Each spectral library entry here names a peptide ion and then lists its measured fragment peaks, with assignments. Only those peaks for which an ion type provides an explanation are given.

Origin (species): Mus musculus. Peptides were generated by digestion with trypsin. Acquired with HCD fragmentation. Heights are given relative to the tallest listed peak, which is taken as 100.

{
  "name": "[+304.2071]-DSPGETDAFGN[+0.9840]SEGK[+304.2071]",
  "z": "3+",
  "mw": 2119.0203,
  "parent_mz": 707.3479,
  "productMz": [120.081,199.071,217.082,260.088,284.124,288.119,305.214,310.190,420.242,448.736,451.320,489.262,500.199,507.274,508.342,522.271,619.373,637.384,661.347,724.416,762.394,790.390,839.443,873.428,878.455,891.437,896.464,988.454,1006.465,1043.533,1049.510,1059.491,1077.502,1196.576,1224.571,1281.593],
  "ab": [64.26,6.01,16.61,7.01,11.20,8.09,4.06,4.16,20.69,8.01,22.83,5.26,8.96,54.83,100.00,6.74,8.28,53.22,26.86,24.68,4.93,57.13,29.61,7.17,12.18,10.77,77.49,4.48,46.46,14.70,4.86,4.59,70.61,7.03,25.63,7.31],
  "annotation": ["immonium F","internal TD-H2O","internal TD","internal GN[+0.9840]S","internal PGE","internal GET","cleaved tag","y3-H2O++","b1","y6++","y1","b2-H2O","internal PGETD","b2","y2","y7++","y3-H2O","y3","b4","y4","a5","b5","y5","b6-H2O","y6-H2O","b6","y6","b7-H2O","b7","y7","a8","b8-H2O","b8","a9","b9","b10"]
}
Match probability: 99%

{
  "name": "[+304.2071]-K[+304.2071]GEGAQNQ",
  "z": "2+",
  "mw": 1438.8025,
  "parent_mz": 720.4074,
  "productMz": [147.076,244.093,261.119,305.214,490.804,526.324,590.353,647.375,703.307,711.404,711.896,737.517,923.579,980.603,1023.645,1051.640,1179.698,1293.744],
  "ab": [8.40,11.67,13.23,8.47,6.75,19.05,55.56,83.20,6.10,17.78,100.00,13.75,10.39,5.11,5.43,17.50,14.98,4.71],
  "annotation": ["y1","y2-NH3","y2","cleaved tag","b4++","b5++","b6++","b7++","y7","p-H2O++","p-NH3++","b1","b3","b4","a5","b5","b6","b7"]
}
Match probability: 99%

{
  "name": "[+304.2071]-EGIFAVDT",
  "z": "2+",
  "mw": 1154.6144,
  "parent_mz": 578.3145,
  "productMz": [120.065,120.081,143.118,171.112,187.108,191.118,215.102,217.082,219.113,235.092,286.139,305.215,316.150,387.186,434.256,491.278,576.369,604.362,723.435,751.430,794.473,822.467,893.539,921.536],
  "ab": [6.26,58.50,3.39,2.26,3.31,3.88,4.45,59.13,3.52,9.36,3.39,5.10,14.56,2.20,4.50,12.96,13.24,79.39,6.81,76.66,4.24,100.00,3.29,27.25],
  "annotation": ["y1","immonium F","internal GI-CO","internal GI","internal VD-CO","internal FA-CO","internal VD","y2-H2O","internal FA","y2","internal AVD","cleaved tag","y3-H2O","y4-H2O","b1","b2","a3","b3","a4","b4","a5","b5","a6","b6"]
}
Match probability: 99%